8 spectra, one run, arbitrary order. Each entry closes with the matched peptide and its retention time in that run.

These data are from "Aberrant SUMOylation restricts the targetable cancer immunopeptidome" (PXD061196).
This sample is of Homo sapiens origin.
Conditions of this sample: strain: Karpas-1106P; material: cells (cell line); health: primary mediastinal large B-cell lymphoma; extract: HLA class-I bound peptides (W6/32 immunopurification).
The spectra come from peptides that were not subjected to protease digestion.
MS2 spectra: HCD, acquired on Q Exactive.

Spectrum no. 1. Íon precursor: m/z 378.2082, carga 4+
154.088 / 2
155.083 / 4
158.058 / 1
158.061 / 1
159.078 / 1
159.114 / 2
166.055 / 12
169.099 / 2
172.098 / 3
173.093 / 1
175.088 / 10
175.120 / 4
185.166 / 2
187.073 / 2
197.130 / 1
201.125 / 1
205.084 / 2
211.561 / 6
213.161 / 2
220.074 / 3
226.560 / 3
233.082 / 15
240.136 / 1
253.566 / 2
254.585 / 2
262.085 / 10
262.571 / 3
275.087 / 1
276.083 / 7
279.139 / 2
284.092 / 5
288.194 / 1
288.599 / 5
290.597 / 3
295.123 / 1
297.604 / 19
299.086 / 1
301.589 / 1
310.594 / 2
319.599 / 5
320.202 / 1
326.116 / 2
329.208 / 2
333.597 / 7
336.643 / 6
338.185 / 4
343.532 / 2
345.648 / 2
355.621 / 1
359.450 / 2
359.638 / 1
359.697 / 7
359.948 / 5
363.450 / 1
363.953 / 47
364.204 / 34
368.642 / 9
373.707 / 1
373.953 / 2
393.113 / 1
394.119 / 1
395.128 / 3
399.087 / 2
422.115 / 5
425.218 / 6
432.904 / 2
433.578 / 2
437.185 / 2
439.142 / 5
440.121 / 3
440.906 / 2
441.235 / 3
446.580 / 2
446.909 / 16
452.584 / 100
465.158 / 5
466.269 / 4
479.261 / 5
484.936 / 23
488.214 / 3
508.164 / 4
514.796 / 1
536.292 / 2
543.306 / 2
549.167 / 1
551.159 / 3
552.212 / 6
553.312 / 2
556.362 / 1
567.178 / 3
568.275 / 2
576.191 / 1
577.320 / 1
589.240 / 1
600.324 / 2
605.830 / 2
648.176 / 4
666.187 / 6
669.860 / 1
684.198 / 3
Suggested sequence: GPGARARYQKSYR (confident)
Assigned peaks: b(2) = 155.083 | y(1) = 175.120 | y(2) = 338.185 | y(12)⁴⁺ = 363.953 | y(12)⁴⁺ M+1 = 364.204 | parent-H2O⁴⁺ = 373.707 | parent-NH3⁴⁺ = 373.953 | y(3) = 425.218 | y(10)³⁺ = 433.578 | y(11)³⁺ = 452.584 | b(9)²⁺ = 479.261 | y(12)³⁺ = 484.936 | y(8)²⁺ = 536.292 | b(10)²⁺ = 543.306 | y(4) = 553.312 | y(9)-NH3²⁺ = 605.830 | y(11)-NH3²⁺ = 669.860
Eluted at 9.9 min

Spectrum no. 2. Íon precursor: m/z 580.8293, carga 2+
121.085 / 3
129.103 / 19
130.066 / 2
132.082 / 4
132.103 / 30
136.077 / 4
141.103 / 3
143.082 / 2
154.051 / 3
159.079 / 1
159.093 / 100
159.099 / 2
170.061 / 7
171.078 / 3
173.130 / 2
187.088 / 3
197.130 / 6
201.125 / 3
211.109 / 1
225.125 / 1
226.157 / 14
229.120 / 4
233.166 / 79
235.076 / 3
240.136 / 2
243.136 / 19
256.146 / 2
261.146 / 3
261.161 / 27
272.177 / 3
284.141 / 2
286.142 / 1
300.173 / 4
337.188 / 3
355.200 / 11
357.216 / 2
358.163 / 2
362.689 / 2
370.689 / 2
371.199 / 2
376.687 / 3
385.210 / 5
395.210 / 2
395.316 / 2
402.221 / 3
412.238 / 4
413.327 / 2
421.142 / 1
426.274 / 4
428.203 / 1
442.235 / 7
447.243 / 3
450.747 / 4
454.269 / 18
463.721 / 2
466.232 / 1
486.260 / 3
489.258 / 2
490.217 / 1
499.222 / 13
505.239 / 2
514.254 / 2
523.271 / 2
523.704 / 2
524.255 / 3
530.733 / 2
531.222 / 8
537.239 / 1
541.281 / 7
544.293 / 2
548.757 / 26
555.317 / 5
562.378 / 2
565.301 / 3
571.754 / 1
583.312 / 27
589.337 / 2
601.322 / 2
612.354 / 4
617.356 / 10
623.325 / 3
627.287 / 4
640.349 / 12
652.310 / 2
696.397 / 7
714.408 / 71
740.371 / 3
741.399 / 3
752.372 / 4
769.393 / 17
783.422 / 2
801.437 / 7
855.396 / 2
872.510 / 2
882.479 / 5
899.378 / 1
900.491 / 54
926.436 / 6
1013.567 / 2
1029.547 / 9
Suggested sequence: FLWPKEVEL (fairly confident)
Assigned peaks: y(1) = 132.103 | imm(W) = 159.093 | EV-CO internal = 201.125 | EV-H2O internal = 211.109 | PK internal = 226.157 | EV internal = 229.120 | a(2) = 233.166 | y(2)-H2O = 243.136 | WP-CO internal = 256.146 | y(2) = 261.146 | b(2) = 261.161 | WP internal = 284.141 | y(5)-H2O²⁺ = 300.173 | PKE-H2O internal = 337.188 | PKE internal = 355.200 | KEV internal = 357.216 | EVE internal = 358.163 | WPK internal = 412.238 | b(3) = 447.243 | PKEV internal = 454.269 | KEVE internal = 486.260 | y(4) = 489.258 | WPKE internal = 541.281 | b(4) = 544.293 | PKEVE internal = 583.312 | y(5) = 617.356 | y(6)-H2O = 696.397 | y(6) = 714.408 | b(6)-H2O = 783.422 | b(6) = 801.437 | y(8) = 1013.567 | b(8) = 1029.547
Eluted at 50.3 min

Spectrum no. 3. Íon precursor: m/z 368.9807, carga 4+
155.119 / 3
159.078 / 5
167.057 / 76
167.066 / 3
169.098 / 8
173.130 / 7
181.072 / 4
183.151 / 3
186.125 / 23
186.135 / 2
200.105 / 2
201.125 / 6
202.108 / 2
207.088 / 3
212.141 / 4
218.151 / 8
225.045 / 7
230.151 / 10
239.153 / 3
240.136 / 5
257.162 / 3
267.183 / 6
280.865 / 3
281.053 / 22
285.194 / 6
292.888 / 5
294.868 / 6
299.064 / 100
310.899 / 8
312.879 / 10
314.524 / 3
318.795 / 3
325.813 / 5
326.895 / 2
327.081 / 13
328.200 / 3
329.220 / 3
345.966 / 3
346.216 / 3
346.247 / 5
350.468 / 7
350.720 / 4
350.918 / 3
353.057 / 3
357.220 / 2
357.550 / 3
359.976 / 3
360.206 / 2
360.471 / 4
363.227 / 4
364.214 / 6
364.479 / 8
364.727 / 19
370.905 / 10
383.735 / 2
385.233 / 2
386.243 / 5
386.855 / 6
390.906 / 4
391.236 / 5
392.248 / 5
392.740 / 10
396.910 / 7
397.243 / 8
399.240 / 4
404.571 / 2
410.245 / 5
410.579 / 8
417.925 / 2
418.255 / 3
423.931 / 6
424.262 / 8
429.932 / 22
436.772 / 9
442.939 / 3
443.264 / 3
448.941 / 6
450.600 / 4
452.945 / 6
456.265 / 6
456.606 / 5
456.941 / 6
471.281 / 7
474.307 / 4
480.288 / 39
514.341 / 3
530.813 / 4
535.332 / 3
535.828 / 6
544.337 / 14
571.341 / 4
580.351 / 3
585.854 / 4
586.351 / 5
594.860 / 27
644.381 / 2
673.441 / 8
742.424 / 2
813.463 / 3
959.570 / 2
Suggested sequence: GKVTKSAQKAQKAK (confident)
Assigned peaks: b(2)-NH3 = 169.098 | b(2) = 186.125 | y(2) = 218.151 | b(3)-H2O = 267.183 | b(3) = 285.194 | AQK internal = 328.200 | y(3)-NH3 = 329.220 | y(3) = 346.247 | y(10)³⁺ = 363.227 | parent-H2O⁴⁺ = 364.479 | parent-NH3⁴⁺ = 364.727 | b(4) = 386.243 | y(7)-NH3²⁺ = 392.740 | y(11)³⁺ = 396.910 | y(11)³⁺ M+1 = 397.243 | AQKA internal = 399.240 | y(12)³⁺ = 429.932 | y(8)²⁺ = 436.772 | b(13)³⁺ = 442.939 | y(9)-H2O²⁺ = 471.281 | y(4) = 474.307 | y(9)²⁺ = 480.288 | b(5) = 514.341 | y(10)-H2O²⁺ = 535.332 | y(10)-NH3²⁺ = 535.828 | y(10)²⁺ = 544.337 | y(11)-H2O²⁺ = 585.854 | y(11)-NH3²⁺ = 586.351 | y(11)²⁺ = 594.860 | y(6) = 673.441 | y(9) = 959.570
Eluted at 5.7 min

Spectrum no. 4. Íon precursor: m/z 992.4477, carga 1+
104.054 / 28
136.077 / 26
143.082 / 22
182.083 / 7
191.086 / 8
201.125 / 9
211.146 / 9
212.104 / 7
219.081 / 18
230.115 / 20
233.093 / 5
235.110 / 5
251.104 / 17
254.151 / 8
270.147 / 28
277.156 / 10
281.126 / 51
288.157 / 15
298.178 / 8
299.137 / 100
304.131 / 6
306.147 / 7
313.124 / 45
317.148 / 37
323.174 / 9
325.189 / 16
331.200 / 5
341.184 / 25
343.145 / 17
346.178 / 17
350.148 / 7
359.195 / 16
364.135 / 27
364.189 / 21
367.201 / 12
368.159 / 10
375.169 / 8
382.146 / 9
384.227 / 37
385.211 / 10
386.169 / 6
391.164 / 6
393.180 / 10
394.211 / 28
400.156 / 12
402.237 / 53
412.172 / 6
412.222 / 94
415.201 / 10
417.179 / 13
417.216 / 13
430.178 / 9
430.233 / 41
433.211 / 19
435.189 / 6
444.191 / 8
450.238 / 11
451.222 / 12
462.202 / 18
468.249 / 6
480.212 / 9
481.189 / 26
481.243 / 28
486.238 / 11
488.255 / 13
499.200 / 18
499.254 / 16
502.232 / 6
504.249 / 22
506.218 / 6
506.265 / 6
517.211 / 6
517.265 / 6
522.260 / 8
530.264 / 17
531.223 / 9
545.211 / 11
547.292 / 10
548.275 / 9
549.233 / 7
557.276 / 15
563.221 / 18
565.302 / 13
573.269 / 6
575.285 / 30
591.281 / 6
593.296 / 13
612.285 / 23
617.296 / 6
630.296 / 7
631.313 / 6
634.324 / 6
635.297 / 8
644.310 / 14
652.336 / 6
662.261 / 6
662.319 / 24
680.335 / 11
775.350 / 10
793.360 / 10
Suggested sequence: AASSIYSMY (confident)
Assigned peaks: imm(M) = 104.054 | imm(Y) = 136.077 | b(2) = 143.082 | y(1) = 182.083 | b(3) = 230.115 | SSI-H2O internal = 270.147 | SSI internal = 288.157 | b(4)-H2O = 299.137 | y(2) = 313.124 | b(4) = 317.148 | SIY-H2O internal = 346.178 | ASSI internal = 359.195 | SIY internal = 364.189 | y(3)-H2O = 382.146 | y(3) = 400.156 | a(5) = 402.237 | b(5)-H2O = 412.222 | b(5) = 430.233 | SSIY internal = 451.222 | y(4)-H2O = 545.211 | y(4) = 563.221 | a(6) = 565.302 | b(6)-H2O = 575.285 | b(6) = 593.296 | a(7) = 652.336 | b(7)-H2O = 662.319 | b(7) = 680.335 | b(8)-H2O = 793.360
Eluted at 43.5 min

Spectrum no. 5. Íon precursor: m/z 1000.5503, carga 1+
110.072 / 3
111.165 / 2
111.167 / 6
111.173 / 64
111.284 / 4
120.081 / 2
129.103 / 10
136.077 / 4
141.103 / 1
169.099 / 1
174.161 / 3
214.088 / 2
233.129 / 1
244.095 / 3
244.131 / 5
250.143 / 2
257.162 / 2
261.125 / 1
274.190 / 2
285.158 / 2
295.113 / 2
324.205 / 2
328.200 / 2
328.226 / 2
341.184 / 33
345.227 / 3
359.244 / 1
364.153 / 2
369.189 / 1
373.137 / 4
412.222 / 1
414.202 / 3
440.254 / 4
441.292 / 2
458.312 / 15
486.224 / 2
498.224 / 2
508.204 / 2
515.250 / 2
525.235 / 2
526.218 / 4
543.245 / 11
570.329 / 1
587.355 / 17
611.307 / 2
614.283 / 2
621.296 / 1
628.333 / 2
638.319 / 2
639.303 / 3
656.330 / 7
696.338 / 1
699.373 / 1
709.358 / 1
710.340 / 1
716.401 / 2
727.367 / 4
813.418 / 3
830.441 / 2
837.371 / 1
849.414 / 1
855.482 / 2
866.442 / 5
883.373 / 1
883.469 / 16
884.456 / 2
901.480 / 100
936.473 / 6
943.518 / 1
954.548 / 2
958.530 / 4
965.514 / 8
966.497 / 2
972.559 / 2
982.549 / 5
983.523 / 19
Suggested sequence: GLNEEIARV (confident)
Assigned peaks: a(3) = 257.162 | y(2) = 274.190 | b(3) = 285.158 | y(3) = 345.227 | NEE internal = 373.137 | b(4) = 414.202 | y(4) = 458.312 | LNEE internal = 486.224 | a(5) = 515.250 | b(5)-H2O = 525.235 | b(5)-NH3 = 526.218 | b(5) = 543.245 | y(5)-NH3 = 570.329 | y(5) = 587.355 | a(6) = 628.333 | b(6)-H2O = 638.319 | b(6)-NH3 = 639.303 | b(6) = 656.330 | y(6)-NH3 = 699.373 | b(7)-H2O = 709.358 | b(7)-NH3 = 710.340 | y(6) = 716.401 | b(7) = 727.367 | y(7)-NH3 = 813.418 | y(7) = 830.441 | b(8)-NH3 = 866.442 | b(8) = 883.469 | parent-NH3 = 983.523
Eluted at 35.5 min

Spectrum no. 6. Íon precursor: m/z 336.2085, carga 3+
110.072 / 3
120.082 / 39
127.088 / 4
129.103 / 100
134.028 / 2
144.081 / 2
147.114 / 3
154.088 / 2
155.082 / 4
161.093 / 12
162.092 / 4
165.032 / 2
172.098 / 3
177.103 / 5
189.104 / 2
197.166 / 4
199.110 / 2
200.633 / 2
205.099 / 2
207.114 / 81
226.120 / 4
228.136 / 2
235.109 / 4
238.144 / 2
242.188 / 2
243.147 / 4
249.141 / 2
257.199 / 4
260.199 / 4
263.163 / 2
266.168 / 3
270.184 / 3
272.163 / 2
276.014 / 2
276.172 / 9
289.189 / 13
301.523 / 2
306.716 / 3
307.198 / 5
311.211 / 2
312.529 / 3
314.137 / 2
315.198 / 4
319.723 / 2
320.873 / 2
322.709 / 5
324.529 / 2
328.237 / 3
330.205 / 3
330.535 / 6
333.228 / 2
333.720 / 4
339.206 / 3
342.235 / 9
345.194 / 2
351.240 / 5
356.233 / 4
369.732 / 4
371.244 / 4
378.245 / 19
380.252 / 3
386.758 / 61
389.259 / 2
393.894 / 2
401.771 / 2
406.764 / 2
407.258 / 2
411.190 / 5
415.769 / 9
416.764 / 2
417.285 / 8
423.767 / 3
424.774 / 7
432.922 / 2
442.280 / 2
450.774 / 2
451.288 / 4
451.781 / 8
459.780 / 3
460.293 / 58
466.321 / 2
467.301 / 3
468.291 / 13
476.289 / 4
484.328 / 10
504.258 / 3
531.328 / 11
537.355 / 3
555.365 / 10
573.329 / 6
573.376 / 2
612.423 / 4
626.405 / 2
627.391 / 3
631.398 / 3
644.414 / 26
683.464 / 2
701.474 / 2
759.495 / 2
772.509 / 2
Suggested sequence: SFKLNKKAA (confident)
Assigned peaks: imm(F) = 120.082 | y(2) = 161.093 | y(4)-NH3²⁺ = 200.633 | a(2) = 207.114 | LN internal = 228.136 | b(2) = 235.109 | KL internal = 242.188 | NK internal = 243.147 | KK internal = 257.199 | y(5)²⁺ = 266.168 | y(3)-NH3 = 272.163 | FK internal = 276.172 | y(3) = 289.189 | y(8)³⁺ = 307.198 | y(6)²⁺ = 322.709 | KKA internal = 328.237 | parent-H2O³⁺ = 330.205 | parent-NH3³⁺ = 330.535 | b(3)-H2O = 345.194 | KLN internal = 356.233 | NKK internal = 371.244 | y(7)-NH3²⁺ = 378.245 | y(7)²⁺ = 386.758 | FKL internal = 389.259 | y(4) = 417.285 | b(7)²⁺ = 423.767 | NKKA internal = 442.280 | b(8)-NH3²⁺ = 450.774 | y(8)-NH3²⁺ = 451.781 | y(8)²⁺ = 460.293 | b(4) = 476.289 | KLNK internal = 484.328 | y(5) = 531.328 | y(6)-NH3 = 627.391 | y(6) = 644.414 | y(7) = 772.509
Eluted at 12.3 min

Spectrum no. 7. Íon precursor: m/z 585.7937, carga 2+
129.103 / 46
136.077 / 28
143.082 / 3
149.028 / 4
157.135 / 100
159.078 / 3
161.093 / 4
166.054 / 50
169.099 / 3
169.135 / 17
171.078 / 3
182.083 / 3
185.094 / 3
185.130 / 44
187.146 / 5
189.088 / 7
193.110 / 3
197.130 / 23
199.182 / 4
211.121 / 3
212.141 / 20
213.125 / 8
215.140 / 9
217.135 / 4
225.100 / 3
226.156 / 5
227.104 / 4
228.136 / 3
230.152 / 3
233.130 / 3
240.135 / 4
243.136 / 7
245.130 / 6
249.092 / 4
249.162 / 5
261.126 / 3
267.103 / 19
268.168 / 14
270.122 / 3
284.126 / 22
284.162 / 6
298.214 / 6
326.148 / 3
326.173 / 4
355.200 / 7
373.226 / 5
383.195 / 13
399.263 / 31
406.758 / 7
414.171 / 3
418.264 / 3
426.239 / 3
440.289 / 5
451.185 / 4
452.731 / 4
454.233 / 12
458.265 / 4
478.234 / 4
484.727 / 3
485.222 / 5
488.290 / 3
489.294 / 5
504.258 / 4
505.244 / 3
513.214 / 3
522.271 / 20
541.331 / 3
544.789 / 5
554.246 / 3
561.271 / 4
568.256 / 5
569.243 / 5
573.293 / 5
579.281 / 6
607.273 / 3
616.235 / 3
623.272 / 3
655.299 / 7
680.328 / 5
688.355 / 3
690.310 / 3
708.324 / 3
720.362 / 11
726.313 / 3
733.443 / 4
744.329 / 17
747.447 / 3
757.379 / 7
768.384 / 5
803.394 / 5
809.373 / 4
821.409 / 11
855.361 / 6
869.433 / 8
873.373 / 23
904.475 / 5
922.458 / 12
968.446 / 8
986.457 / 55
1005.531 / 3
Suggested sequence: AILEKSDFTM(ox) (confident)
Assigned peaks: a(2) = 157.135 | y(1) = 166.054 | b(2) = 185.130 | y(2)-H2O = 249.092 | y(2) = 267.103 | b(3) = 298.214 | y(3) = 414.171 | SDFT internal = 451.185 | LEKS internal = 458.265 | KSDF internal = 478.234 | y(8)-H2O²⁺ = 484.727 | y(8)-NH3²⁺ = 485.222 | y(5) = 616.235 | y(6)-CH4SO = 680.328 | y(6)-H2O = 726.313 | y(6) = 744.329 | y(7)-CH4SO = 809.373 | y(7)-H2O = 855.361 | y(7) = 873.373 | y(8)-CH4SO = 922.458 | y(8)-H2O = 968.446 | y(8) = 986.457 | b(9) = 1005.531
Eluted at 32.4 min

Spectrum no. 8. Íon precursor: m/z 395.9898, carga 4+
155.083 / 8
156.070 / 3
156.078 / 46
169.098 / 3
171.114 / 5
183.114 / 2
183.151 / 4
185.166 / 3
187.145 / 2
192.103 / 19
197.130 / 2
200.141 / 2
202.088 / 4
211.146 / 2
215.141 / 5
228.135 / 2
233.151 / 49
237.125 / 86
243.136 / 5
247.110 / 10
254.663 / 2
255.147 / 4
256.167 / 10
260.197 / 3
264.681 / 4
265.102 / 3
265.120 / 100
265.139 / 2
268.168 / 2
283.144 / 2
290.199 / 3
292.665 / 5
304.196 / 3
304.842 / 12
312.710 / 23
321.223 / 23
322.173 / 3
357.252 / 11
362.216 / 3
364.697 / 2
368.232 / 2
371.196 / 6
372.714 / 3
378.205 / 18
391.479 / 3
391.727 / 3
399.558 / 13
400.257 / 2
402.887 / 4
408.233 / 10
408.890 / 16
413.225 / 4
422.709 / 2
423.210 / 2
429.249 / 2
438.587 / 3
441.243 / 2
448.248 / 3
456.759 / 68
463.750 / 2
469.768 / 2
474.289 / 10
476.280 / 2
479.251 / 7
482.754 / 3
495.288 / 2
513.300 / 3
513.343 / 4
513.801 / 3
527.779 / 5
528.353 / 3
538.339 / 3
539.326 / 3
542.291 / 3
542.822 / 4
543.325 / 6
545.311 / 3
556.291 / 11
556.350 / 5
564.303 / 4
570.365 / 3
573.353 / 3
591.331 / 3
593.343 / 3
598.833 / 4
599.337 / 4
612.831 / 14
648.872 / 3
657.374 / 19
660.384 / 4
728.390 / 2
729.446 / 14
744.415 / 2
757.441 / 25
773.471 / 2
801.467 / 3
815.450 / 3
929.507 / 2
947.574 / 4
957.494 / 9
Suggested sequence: KAKEVLPAIRGYVH (confident)
Assigned peaks: y(1) = 156.078 | b(2)-NH3 = 183.114 | b(2) = 200.141 | y(2) = 255.147 | b(7)³⁺ = 256.167 | y(8)³⁺ = 304.842 | y(6)²⁺ = 372.714 | y(7)²⁺ = 408.233 | y(8)-NH3²⁺ = 448.248 | y(8)²⁺ = 456.759 | y(9)²⁺ = 513.300 | y(9)²⁺ M+1 = 513.801 | a(5) = 528.353 | b(5)-H2O = 538.339 | b(5)-NH3 = 539.326 | b(5) = 556.350 | y(6) = 744.415 | y(7) = 815.450
Eluted at 29.5 min